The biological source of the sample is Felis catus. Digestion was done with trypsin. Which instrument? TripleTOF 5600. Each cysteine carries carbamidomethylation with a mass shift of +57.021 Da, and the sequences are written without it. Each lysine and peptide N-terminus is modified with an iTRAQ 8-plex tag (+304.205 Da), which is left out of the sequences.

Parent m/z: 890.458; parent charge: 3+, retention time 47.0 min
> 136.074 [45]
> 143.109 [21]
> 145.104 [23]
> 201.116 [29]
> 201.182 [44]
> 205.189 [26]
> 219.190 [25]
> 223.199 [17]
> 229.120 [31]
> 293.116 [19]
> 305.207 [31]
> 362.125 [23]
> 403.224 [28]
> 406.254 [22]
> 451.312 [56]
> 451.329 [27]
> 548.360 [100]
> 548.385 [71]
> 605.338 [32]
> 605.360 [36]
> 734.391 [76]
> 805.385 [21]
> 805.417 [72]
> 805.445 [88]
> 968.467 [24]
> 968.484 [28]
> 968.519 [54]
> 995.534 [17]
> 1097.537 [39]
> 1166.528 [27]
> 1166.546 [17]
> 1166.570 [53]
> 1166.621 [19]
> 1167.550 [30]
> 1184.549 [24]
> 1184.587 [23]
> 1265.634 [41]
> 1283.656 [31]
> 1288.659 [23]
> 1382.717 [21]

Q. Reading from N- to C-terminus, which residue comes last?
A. Lysine, i.e. K.

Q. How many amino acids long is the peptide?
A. 18 residues.

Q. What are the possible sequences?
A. TAQEAYESVVEYFGENPK
Confidence: confident
Runners-up: -

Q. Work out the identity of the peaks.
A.
ion	m/z
imm(Y)	136.074
b1	406.254
y1	451.312
b3	605.360
b4	734.391
b5	805.445
b6	968.484
y6	995.534
b7	1097.537
b8-H2O	1166.570
b8-NH3	1167.550
b8	1184.587
b9-H2O	1265.634
b9	1283.656
b10	1382.717

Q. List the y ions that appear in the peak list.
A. y1 and y6.

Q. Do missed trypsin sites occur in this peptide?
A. It has none.

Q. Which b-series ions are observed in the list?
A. b1, b3, b4, b5, b6, b7, b8, b9 and b10.

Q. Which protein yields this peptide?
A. Formin like 1 (FMNL1, A0ABI7WYB4), residues 981 to 998.